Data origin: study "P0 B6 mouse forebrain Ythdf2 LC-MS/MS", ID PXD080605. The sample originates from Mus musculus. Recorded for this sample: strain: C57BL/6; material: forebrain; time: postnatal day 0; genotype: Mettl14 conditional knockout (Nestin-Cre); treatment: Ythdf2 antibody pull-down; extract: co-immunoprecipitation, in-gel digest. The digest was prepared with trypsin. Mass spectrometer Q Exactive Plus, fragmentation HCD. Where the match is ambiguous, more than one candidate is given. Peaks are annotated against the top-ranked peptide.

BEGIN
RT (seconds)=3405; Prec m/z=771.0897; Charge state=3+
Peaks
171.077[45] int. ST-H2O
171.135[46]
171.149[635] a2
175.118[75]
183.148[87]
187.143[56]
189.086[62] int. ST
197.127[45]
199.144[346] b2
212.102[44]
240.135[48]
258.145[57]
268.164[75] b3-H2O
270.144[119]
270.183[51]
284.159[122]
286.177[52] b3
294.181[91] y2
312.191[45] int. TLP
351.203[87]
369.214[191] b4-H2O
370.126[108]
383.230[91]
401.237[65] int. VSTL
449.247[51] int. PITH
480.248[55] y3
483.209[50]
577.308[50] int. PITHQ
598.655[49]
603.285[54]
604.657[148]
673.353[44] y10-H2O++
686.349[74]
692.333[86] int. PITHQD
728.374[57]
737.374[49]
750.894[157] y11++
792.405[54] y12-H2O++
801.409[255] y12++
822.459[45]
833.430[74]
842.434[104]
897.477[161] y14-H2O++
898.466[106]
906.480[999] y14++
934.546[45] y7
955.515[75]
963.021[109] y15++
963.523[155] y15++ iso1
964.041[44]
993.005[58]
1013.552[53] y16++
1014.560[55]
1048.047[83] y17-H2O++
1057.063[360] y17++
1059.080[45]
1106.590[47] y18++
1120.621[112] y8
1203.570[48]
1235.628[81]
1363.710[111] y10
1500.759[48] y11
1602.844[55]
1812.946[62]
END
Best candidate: VVSTLPITHQDWLRGKE(+57.02)FK (65%); else VVSTLPITHQDWLRGKEFK(+57.02) (5%)
Localization is not certain.